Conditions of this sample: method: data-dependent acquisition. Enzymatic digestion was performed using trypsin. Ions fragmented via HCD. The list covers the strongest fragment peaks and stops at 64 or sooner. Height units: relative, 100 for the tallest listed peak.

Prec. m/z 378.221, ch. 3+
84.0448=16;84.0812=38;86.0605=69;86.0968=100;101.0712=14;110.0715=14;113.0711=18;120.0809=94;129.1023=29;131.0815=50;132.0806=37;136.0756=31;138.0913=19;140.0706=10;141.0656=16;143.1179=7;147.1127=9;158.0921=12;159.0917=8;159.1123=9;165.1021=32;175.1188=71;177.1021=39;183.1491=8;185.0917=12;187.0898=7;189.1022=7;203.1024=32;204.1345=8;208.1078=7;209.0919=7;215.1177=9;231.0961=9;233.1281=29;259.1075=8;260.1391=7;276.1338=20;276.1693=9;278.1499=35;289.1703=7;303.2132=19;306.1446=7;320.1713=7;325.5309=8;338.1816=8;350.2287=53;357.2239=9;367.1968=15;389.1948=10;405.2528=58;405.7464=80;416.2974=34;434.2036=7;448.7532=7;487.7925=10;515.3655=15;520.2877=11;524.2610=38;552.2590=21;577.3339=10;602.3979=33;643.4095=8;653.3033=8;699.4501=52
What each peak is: 86.0968 Imm-L/I, 120.0809 Imm-F, 405.7464 y7-NH3++, 175.1188 y1, 405.2528 y7-H2O++, 350.2287 y6++, 699.4501 y6, 131.0815 a1, 84.0812 Imm-K-NH3, 278.1499 a2, 416.2974 y3, 602.3979 y5, 276.1338 FQ internal, 303.2132 y2, 84.0448 Imm-Q-NH3, 515.3655 y4, 101.0712 Imm-Q, 158.0921 y1-NH3, 185.0917 PS internal, 487.7925 y8++, 325.5309 y8+++, 306.1446 b2, 434.2036 b3
Top hit: [Carbamidomethyl]-TFQPSVLKR - 0.85
Mods: carbamidomethylation on the N-terminus
Chemical formula: C51H85N15O14
Calculated mass: 1131.6400 Da
Intensity explained: 56%
Cleavages seen: 8 of 8
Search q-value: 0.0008
Measured neutral mass: 1131.641 Da
Order not fixed by the main ion series: none